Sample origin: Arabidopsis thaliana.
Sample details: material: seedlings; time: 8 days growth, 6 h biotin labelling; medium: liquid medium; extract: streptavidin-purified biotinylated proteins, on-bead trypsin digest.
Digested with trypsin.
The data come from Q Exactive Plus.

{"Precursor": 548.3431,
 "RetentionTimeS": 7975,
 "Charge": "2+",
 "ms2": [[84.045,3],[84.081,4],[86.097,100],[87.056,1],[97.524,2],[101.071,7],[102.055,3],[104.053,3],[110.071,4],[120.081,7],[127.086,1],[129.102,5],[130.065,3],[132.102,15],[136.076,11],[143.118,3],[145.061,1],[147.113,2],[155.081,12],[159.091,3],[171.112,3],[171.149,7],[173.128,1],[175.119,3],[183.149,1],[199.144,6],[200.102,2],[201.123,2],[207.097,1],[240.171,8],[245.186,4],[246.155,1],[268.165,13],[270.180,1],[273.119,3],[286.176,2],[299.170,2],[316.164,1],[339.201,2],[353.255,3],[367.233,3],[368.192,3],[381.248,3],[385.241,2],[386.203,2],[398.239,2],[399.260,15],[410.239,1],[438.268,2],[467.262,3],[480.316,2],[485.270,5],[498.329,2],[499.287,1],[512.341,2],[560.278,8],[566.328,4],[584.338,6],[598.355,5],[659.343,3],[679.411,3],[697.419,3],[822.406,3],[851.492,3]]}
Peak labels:
84.045 → imm Q-NH3
86.097 → imm L/I
101.071 → imm Q
127.086 → PG-CO internal
132.102 → y1+
143.118 → VA-CO internal
155.081 → PG internal
171.112 → VA internal
171.149 → a2+
199.144 → b2+
200.102 → AQ internal
245.186 → y2+
268.165 → LPG internal
270.180 → b3+
299.170 → VAQ internal
367.233 → VLPG internal
381.248 → y4-H2O+
386.203 → VAQS internal
398.239 → b4+
399.260 → y4+
467.262 → b5-H2O+
485.270 → b5+
512.341 → y5+
566.328 → b6-H2O+
584.338 → b6+
679.411 → b7-H2O+
697.419 → b7+
851.492 → b9+
Interpretation: VVAQSVLPGIL [99%]
PTMs: none; Monoisotopic mass: 1094.6699 Da; Mass error: +1.6 ppm; Share of listed intensity explained: 68%; Order not shown by the fragments: P8-G9